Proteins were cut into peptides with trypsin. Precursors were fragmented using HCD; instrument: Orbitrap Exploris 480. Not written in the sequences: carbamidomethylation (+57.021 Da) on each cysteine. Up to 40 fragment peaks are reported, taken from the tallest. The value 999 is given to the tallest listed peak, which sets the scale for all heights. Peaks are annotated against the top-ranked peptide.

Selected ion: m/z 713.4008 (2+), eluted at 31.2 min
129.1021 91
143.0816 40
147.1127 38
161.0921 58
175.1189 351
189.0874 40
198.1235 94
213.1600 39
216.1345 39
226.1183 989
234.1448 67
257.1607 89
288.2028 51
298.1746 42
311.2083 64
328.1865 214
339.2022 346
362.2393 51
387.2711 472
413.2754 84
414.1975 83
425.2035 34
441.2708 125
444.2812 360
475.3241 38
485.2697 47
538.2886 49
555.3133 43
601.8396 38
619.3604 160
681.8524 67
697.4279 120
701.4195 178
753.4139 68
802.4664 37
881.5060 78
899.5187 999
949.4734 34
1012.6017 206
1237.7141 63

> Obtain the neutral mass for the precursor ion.
From (m/z − 1.00728) × 2 we get 1424.787 Da.

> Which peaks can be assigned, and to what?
[(129.10, "y1-H2O"), (147.11, "y1"), (161.09, "a2"), (189.09, "b2"), (339.20, "int. PQI"), (362.24, "y3"), (414.20, "b4"), (425.20, "int. PTPE"), (475.32, "y4"), (538.29, "int. PTPEI"), (555.31, "int. PEISK"), (619.36, "y11++"), (701.42, "y6"), (802.47, "y7"), (881.51, "y8-H2O"), (899.52, "y8"), (1012.60, "y9"), (1237.71, "y11")]

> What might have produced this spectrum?
STPQIPTPEISKK, high, 95%

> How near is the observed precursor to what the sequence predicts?
-0.3 ppm, based on a calculated m/z of 713.4010.

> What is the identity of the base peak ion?
What appears at m/z 899.5187 is y8, namely the last 8 residues (PTPEISKK), charge 1+.

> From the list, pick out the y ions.
y1, y3, y4, y6, y7, y8, y9 and y11.

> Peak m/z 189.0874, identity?
m/z 189.0874 = b2; the first 2 residues (ST), charge 1+.